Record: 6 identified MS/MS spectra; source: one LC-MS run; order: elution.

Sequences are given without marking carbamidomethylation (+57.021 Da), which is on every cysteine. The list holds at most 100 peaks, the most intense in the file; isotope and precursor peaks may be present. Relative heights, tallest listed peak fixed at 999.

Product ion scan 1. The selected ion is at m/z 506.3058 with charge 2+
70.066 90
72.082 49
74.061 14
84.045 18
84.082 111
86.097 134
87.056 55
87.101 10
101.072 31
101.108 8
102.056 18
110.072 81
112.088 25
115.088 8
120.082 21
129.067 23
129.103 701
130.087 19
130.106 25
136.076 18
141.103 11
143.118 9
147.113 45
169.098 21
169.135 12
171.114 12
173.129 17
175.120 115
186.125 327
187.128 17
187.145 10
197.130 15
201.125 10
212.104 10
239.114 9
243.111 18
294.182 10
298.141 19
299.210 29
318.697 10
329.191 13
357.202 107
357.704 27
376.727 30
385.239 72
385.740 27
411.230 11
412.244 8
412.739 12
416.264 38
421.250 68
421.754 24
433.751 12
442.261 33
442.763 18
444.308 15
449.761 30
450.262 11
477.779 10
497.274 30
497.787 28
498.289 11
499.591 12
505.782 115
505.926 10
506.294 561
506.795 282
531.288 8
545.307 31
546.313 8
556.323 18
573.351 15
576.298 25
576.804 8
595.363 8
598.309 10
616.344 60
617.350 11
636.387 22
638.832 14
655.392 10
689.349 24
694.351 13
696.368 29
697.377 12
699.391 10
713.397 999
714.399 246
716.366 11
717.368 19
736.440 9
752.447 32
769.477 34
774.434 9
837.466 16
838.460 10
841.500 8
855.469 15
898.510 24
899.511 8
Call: LGKPAELQR, 0.99
Error: +9.6 ppm; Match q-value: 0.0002; Protein: E3 ubiquitin-protein ligase MIB2 (MIB2, Q96AX9); Position in protein: 240-248
Identified fragments:
immonium P: 70.066
immonium E-H2O: 84.045
immonium K-NH3: 84.082
immonium L/I: 86.097
immonium L/I 13C: 87.101
immonium Q: 101.072
immonium K: 101.108
immonium E: 102.056
immonium R-NH3: 112.088
int PA-CO: 141.103
a2: 143.118
int PA: 169.098
b2: 171.114
y1: 175.120
int GK: 186.125
int GK 13C: 187.128
int PAE: 298.141
b3: 299.210
y6 2+: 357.202
y6 2+ 13C: 357.704
y7-H2O 2+: 412.244
y7-NH3 2+: 412.739
y3: 416.264
y7 2+: 421.250
y7 2+ 13C: 421.754
y8 2+: 449.761
y8 2+ 13C: 450.262
precursor-NH3 2+: 497.787
precursor-NH3 2+ 13C: 498.289
y4: 545.307
y4 13C: 546.313
y5: 616.344
y5 13C: 617.350
y6-NH3: 696.368
y6-NH3 13C: 697.377
y6: 713.397
y6 13C: 714.399
y7: 841.500
y8: 898.510
y8 13C: 899.511

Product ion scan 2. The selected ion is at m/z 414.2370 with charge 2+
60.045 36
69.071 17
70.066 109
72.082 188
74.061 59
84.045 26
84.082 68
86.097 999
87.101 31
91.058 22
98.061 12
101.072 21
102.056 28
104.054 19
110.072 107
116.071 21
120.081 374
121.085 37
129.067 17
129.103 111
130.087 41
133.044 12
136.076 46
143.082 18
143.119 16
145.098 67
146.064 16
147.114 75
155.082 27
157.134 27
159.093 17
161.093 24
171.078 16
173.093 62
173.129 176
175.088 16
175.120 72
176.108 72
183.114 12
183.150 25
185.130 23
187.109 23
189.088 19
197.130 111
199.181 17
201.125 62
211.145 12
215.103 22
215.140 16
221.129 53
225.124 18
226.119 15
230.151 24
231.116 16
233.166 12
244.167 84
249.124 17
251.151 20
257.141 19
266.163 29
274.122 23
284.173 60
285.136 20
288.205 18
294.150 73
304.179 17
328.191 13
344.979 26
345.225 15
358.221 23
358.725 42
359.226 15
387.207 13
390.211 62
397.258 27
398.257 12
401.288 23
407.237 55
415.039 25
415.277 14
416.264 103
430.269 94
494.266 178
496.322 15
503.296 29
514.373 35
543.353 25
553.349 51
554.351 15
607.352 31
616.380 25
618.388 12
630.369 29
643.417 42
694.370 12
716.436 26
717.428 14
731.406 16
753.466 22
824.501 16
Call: (-17.03)-QISDLIR, 0.90
Error: +5.5 ppm; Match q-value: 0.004; Protein: Bridge-like lipid transfer protein family member 1 (BLTP1, Q2LD37); Position in protein: 2922-2928
Identified fragments:
immonium S: 60.045
a1: 84.045
immonium L/I: 86.097
immonium L/I 13C: 87.101
immonium Q: 101.072
y1: 175.120
a2: 197.130
b2: 225.124
y2: 288.205
b3-H2O: 294.150
y6 2+: 358.725
y6 2+ 13C: 359.226
y3: 401.288
y6: 716.436

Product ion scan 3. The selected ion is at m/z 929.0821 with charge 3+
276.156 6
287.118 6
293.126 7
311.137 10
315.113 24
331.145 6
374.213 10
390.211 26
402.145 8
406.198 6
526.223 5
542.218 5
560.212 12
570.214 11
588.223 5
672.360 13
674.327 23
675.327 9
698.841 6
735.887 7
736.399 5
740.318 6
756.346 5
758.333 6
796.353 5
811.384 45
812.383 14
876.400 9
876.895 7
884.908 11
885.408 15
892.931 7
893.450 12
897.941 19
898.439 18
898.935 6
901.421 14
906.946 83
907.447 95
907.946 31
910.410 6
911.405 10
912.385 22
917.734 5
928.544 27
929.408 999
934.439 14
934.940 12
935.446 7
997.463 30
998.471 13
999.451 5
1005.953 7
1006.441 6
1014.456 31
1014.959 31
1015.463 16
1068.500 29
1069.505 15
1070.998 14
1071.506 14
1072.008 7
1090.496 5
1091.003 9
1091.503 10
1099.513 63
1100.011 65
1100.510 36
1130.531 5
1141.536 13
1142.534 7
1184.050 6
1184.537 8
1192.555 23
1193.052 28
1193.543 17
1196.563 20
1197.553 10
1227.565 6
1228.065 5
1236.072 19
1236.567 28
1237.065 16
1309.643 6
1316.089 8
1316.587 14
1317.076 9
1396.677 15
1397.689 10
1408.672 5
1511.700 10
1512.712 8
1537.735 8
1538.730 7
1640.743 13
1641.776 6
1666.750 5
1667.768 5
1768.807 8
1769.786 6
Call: GPCSWGLCVQEDSLQAWHNGEAQR, 0.99
Error: +4.0 ppm; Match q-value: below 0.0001; Protein: E3 ubiquitin-protein ligase TRIM65 (TRIM65, Q6PJ69); Position in protein: 419-442
Identified fragments:
a3: 287.118
b3: 315.113
int GLC: 331.145
y3: 374.213
b4: 402.145
y7 2+: 406.198
b5-H2O: 570.214
b5: 588.223
y6: 674.327
y6 13C: 675.327
y12 2+: 698.841
b7-H2O: 740.318
y13 2+: 756.346
b7: 758.333
y7: 811.384
y7 13C: 812.383
y15-NH3 2+: 876.400
y15-NH3 2+ 13C: 876.895
y15 2+: 884.908
y15 2+ 13C: 885.408
y16 2+: 934.439
y16 2+ 13C: 934.940
y16 2+ 13C2: 935.446
y8: 997.463
y8 13C: 998.471
y17-NH3 2+: 1005.953
y17 2+: 1014.456
y17 2+ 13C: 1014.959
y17 2+ 13C2: 1015.463
y9: 1068.500
y9 13C: 1069.505
y18 2+: 1070.998
y18 2+ 13C: 1071.506
y18 2+ 13C2: 1072.008
y19-H2O 2+: 1090.496
y19-NH3 2+: 1091.003
y19-NH3 2+ 13C: 1091.503
y19 2+: 1099.513
y19 2+ 13C: 1100.011
y19 2+ 13C2: 1100.510
y20 2+: 1192.555
y20 2+ 13C: 1193.052
y10: 1196.563
y21-NH3 2+: 1227.565
y21-NH3 2+ 13C: 1228.065
y21 2+: 1236.072
y21 2+ 13C: 1236.567
y21 2+ 13C2: 1237.065
y11: 1309.643
y22 2+: 1316.089
y22 2+ 13C: 1316.587
y12: 1396.677
y12 13C: 1397.689
y13: 1511.700
y13 13C: 1512.712
y14: 1640.743
y15: 1768.807

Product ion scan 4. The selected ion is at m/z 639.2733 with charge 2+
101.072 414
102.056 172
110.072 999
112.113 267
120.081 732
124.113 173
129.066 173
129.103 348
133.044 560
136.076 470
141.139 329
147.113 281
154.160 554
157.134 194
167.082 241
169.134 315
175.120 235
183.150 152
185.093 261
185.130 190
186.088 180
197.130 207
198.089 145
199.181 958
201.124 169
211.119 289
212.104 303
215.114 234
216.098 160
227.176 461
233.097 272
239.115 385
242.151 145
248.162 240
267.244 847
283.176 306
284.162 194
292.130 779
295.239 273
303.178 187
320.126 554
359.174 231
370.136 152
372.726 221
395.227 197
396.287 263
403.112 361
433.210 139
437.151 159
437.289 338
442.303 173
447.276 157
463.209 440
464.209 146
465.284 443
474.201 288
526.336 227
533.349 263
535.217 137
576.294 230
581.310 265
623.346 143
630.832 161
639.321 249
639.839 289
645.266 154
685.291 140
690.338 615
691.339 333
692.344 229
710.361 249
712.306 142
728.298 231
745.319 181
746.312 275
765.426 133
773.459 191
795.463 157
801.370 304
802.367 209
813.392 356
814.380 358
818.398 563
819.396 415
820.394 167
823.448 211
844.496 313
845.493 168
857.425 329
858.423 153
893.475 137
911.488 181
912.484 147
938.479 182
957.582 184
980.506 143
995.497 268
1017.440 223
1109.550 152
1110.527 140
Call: EMCFEWFTK, 0.90
Error: +5.0 ppm; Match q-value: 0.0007; Protein: Ubiquitin carboxyl-terminal hydrolase 24 (USP24, Q9UPU5); Position in protein: 750-758
Identified fragments:
a1: 102.056
immonium F: 120.081
y1-H2O: 129.103
immonium C(cam): 133.044
y1: 147.113
a2: 233.097
y2: 248.162
y3: 395.227
b3-H2O: 403.112
y4: 581.310
y5: 710.361
y6: 857.425
y6 13C: 858.423
y7: 1017.440
Another precursor seems to contribute: TPAILEASAGAIQNLCAGR, 3+, precursor 638.34. Ions: y1 175.120, y3 303.178, y4 463.209, y5 576.294, y6 690.338, y7 818.398, b10 911.488

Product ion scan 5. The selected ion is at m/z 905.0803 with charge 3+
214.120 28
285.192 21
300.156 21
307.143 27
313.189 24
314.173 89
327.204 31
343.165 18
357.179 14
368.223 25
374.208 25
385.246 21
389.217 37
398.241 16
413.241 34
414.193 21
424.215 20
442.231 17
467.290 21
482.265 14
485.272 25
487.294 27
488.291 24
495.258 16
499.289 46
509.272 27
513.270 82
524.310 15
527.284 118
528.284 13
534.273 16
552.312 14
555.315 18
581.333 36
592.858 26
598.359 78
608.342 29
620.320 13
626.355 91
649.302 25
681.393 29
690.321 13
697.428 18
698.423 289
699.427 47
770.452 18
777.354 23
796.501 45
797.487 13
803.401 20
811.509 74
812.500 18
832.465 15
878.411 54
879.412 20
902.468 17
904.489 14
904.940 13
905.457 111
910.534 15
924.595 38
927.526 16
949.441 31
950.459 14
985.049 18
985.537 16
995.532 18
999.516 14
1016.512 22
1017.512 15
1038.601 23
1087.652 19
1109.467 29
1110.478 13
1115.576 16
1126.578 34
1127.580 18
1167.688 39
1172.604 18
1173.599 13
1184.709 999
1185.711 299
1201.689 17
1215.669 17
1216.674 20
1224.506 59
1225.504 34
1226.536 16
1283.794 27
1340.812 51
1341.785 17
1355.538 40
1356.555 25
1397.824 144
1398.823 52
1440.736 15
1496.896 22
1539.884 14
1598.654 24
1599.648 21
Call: LSGM(+15.99)LDGLVNVGWMDCATQDNLCK, 0.90
Error: +6.4 ppm; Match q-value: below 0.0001; Protein: DnaJ homolog subfamily C member 10 (DNAJC10, Q8IXB1); Position in protein: 279-302
Identified fragments:
y2: 307.143
y4: 534.273
y5: 649.302
b7: 690.321
y6: 777.354
b8: 803.401
y7: 878.411
y7 13C: 879.412
b9: 902.468
y8: 949.441
b10: 1016.512
b10 13C: 1017.512
y9: 1109.467
y9 13C: 1110.478
b11: 1115.576
b12: 1172.604
b12 13C: 1173.599
y10: 1224.506
y10 13C: 1225.504
y11: 1355.538
y13: 1598.654
y13 13C: 1599.648
Another precursor seems to contribute: IAEVGGVPYLLPLVNQK, 2+, precursor 905.54. Ions: b3 314.173, y3 389.217, b4 413.241, b6 527.284, b7 626.355, y6 698.423, y7 811.509, y8 924.595, y9 1087.652, y10 1184.709, y13 1397.824, y14 1496.896

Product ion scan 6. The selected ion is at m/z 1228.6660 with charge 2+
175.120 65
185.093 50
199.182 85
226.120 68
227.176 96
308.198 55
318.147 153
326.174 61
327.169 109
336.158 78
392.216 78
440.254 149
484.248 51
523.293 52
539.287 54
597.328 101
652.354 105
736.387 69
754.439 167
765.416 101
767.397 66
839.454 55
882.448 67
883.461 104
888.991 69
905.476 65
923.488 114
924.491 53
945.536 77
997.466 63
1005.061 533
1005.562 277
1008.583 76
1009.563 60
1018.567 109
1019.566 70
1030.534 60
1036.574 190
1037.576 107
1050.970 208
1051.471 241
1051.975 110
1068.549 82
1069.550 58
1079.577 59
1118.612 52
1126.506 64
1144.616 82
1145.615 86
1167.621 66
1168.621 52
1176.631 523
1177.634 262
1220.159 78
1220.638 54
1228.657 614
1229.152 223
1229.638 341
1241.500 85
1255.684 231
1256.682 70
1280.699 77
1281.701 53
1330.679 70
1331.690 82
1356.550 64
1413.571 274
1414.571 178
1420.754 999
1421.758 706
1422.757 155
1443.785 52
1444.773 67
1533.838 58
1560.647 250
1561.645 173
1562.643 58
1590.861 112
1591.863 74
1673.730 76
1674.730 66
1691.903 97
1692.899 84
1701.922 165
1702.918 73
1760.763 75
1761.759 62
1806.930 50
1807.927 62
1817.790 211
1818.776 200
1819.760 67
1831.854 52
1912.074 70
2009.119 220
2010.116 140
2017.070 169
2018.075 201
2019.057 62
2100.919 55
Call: LPQTPLDTGIPFPPVFSTSSAGVK, 0.99
Error: +7.2 ppm; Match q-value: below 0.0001; Protein: Lysine-specific demethylase 3B (KDM3B, Q7LBC6); Position in protein: 1304-1327
Identified fragments:
int FST-H2O: 318.147
int PLD: 326.174
int PQT: 327.169
int FST: 336.158
b4: 440.254
int PLDTGI: 597.328
y8: 736.387
b7: 765.416
y9: 883.461
b9-H2O: 905.476
b9: 923.488
b9 13C: 924.491
a10: 1008.583
b10-H2O: 1018.567
b10-H2O 13C: 1019.566
b10: 1036.574
b10 13C: 1037.576
y11: 1079.577
y12: 1176.631
y12 13C: 1177.634
precursor-NH3 2+: 1220.159
precursor 2+: 1228.657
precursor 2+ 13C: 1229.152
b12: 1280.699
b12 13C: 1281.701
y14: 1420.754
y14 13C: 1421.758
y14 13C2: 1422.757
y15: 1533.838
y16: 1590.861
y16 13C: 1591.863
y17: 1691.903
y17 13C: 1692.899
y18: 1806.930
y18 13C: 1807.927
y20: 2017.070
y20 13C: 2018.075

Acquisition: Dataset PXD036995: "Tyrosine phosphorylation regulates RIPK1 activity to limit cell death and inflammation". This sample is of Homo sapiens origin. Conditions of this sample: strain: HEK293T; material: cells; genotype: overexpression of Flag-tagged human RIPK1; treatment: anti-Flag pull-down of Flag-RIPK1; extract: anti-Flag immunoprecipitate, in-gel tryptic digest. Digestion protease: trypsin. Spectra from Orbitrap Fusion, fragmentation method HCD.